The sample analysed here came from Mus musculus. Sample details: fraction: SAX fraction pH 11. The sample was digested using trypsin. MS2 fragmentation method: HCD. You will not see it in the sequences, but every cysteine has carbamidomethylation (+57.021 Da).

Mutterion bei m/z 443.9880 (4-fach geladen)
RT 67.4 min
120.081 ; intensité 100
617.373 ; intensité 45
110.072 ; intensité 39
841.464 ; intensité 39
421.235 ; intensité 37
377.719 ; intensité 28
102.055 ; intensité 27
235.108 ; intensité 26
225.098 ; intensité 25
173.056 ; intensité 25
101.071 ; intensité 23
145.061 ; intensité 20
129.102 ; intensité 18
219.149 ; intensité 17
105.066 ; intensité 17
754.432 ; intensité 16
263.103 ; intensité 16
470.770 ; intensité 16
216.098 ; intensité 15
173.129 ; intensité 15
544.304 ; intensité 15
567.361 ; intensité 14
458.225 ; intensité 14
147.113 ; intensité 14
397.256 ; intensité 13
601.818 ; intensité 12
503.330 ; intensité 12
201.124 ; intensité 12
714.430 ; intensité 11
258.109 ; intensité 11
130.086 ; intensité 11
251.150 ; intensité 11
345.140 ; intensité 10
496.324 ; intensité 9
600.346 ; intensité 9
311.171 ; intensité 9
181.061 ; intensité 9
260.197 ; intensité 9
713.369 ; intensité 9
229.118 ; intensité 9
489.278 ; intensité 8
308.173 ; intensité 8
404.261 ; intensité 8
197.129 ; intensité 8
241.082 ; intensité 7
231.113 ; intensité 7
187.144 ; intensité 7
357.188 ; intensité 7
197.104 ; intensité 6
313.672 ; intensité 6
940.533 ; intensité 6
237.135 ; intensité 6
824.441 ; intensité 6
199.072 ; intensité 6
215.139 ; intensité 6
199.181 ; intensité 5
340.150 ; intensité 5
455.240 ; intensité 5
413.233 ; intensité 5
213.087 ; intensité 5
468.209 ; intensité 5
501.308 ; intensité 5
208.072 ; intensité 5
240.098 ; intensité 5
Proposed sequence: LSQELDFVSHNVRTK 0.99
Formula: C77H125N23O25
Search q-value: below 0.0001
From protein: Nucleobindin-1 (Nucb1, Q02819)
Taxon: Mus musculus
Stretches of unproven order: L1-S2, Q3-E4, R13-T14
Fragment matches:
120.081 ; intensité 100 "immonium F"
617.373 ; intensité 45 "y5"
110.072 ; intensité 39 "immonium H"
841.464 ; intensité 39 "y7"
421.235 ; intensité 37 "y7^2+"
377.719 ; intensité 28 "y6^2+"
102.055 ; intensité 27 "immonium E"
235.108 ; intensité 26 "DF-CO internal"
225.098 ; intensité 25 "SH internal"
173.056 ; intensité 25 "unassigned"
101.071 ; intensité 23 "immonium Q"
145.061 ; intensité 20 "unassigned"
129.102 ; intensité 18 "y1-H2O"
219.149 ; intensité 17 "unassigned"
105.066 ; intensité 17 "unassigned"
754.432 ; intensité 16 "y6"
263.103 ; intensité 16 "DF internal"
470.770 ; intensité 16 "y8^2+"
216.098 ; intensité 15 "SQ internal"
173.129 ; intensité 15 "a2"
544.304 ; intensité 15 "y9^2+"
567.361 ; intensité 14 "unassigned"
458.225 ; intensité 14 "b4"
147.113 ; intensité 14 "y1"
397.256 ; intensité 13 "unassigned"
601.818 ; intensité 12 "y10^2+"
503.330 ; intensité 12 "y4"
201.124 ; intensité 12 "b2"
714.430 ; intensité 11 "unassigned"
258.109 ; intensité 11 "QE internal"
130.086 ; intensité 11 "y1-NH3"
251.150 ; intensité 11 "unassigned"
345.140 ; intensité 10 "SQE internal"
496.324 ; intensité 9 "unassigned"
600.346 ; intensité 9 "y5-NH3"
311.171 ; intensité 9 "b3-H2O"
181.061 ; intensité 9 "unassigned"
260.197 ; intensité 9 "unassigned"
713.369 ; intensité 9 "unassigned"
229.118 ; intensité 9 "LD internal"
489.278 ; intensité 8 "unassigned"
308.173 ; intensité 8 "unassigned"
404.261 ; intensité 8 "y3"
197.129 ; intensité 8 "unassigned"
241.082 ; intensité 7 "unassigned"
231.113 ; intensité 7 "unassigned"
187.144 ; intensité 7 "unassigned"
357.188 ; intensité 7 "unassigned"
197.104 ; intensité 6 "SH-CO internal"
313.672 ; intensité 6 "unassigned"
940.533 ; intensité 6 "y8"
237.135 ; intensité 6 "unassigned"
824.441 ; intensité 6 "y7-NH3"
199.072 ; intensité 6 "unassigned"
215.139 ; intensité 6 "unassigned"
199.181 ; intensité 5 "unassigned"
340.150 ; intensité 5 "unassigned"
455.240 ; intensité 5 "unassigned"
413.233 ; intensité 5 "unassigned"
213.087 ; intensité 5 "unassigned"
468.209 ; intensité 5 "unassigned"
501.308 ; intensité 5 "unassigned"
208.072 ; intensité 5 "unassigned"
240.098 ; intensité 5 "QE-H2O internal"